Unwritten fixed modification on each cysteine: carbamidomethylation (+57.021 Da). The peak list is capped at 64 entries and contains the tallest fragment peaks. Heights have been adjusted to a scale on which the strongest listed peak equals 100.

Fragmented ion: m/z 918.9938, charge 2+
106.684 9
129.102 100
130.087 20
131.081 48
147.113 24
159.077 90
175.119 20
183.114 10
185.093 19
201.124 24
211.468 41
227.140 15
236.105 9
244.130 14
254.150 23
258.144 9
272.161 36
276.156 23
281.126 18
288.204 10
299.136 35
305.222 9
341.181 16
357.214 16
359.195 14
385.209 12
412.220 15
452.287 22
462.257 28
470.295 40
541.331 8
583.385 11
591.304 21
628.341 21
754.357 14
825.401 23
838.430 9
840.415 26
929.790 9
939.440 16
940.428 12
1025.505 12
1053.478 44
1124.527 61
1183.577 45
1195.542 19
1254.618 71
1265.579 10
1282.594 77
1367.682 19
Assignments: 175.119 y1, 201.124 a2, 288.204 y2, 357.214 b3, 452.287 b4-H2O, 470.295 b4, 583.385 b5, 628.341 y5, 840.415 y7, 1025.505 y9, 1183.577 y11, 1254.618 y12, 1367.682 y13
Potential peptides:
* LDKLIAGTGQPDNPELR: 99%
PTMs: none | Formula: C79H133N23O27 | Calculated mass: 1835.9741 Da | Precursor error: -0.6 ppm | Share of listed intensity explained: 26% | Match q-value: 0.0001 | Source protein: peptidylprolyl isomerase (H16_A1514, Q0KBH5) | Protein positions: 39-55 | Protein's organism: Cupriavidus necator

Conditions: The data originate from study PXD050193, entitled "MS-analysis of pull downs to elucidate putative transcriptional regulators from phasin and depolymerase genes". The sample material stems from Cupriavidus necator H16. Biotinylated promoter DNA on streptavidin magnetic beads pulled down proteins from French-press lysates. Eluates were separated by SDS-PAGE, then in-gel reduced, alkylated and trypsin-digested, and desalted on C18 StageTips. Analysis used a 50 cm C18 nanoLC column on a Q Exactive HF, DDA top10 HCD. Sample details: strain: Re2058/pCB113 (derived from H16); material: promoter pull-down eluate from crude protein extract; medium: mineral salts medium with canola oil and urea; treatment: promoter DNA pull-down. Digestion enzyme: trypsin. Analysis was carried out on Q Exactive HF. Fragment m/z values are singly charged equivalents where a charge could be assigned, and as recorded otherwise.